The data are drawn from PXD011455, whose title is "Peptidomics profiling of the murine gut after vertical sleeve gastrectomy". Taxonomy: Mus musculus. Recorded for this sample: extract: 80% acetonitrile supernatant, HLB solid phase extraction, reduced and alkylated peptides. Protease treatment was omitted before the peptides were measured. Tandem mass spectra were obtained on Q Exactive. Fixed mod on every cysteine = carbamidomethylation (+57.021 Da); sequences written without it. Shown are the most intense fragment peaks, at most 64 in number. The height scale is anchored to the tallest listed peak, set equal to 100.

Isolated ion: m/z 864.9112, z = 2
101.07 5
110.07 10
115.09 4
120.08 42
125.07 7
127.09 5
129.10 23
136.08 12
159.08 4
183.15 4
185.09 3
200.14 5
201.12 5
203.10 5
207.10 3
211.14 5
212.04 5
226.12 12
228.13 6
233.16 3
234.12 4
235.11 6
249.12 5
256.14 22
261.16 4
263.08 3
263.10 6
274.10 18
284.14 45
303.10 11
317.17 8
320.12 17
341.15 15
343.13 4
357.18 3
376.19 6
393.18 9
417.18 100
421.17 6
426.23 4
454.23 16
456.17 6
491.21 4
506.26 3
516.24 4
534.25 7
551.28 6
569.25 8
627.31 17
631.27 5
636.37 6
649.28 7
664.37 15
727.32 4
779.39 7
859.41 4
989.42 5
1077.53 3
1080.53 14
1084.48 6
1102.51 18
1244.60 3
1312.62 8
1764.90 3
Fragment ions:
mz,ion
320.12,y(2) +WD
417.18,y(3) +P
627.31,y(5) +PL
1080.53,y(9)
159.08,b(2) +SA
274.10,b(3) +D
421.17,b(4) +F
534.25,b(5) +L
649.28,b(6) +D
989.42,b(9) +PQD
1102.51,b(10) +L
516.24,b(5)-H2O
631.27,b(6)-H2O
1084.48,b(10)-H2O
393.18,a(4)
506.26,a(5)
183.15,LP-CO internal
211.14,LP internal
226.12,PQ internal
233.16,FL-CO internal
235.11,DF-CO internal
256.14,PW-CO internal
261.16,FL internal
263.10,DF internal
284.14,PW internal
341.15,DPQ internal
357.18,QDL internal
376.19,DFL internal
454.23,LDPQ internal
456.17,DPQD internal
491.21,DFLD internal
551.28,PQDLP internal
664.37,PQDLPL internal
101.07,imm(Q)
120.08,imm(F)
Best candidate: SADFLDPQDLPLPWD
Probability correct: 99%
Modified residues: none
Molecular formula: C80H113N17O26
Calculated mass: 1727.8043 Da
Backbone bonds with an ion: 9 of 14
Measured neutral mass: 1727.808 Da
Order taken from the database: S1-A2, P7-D9, P11-L12, W14-D15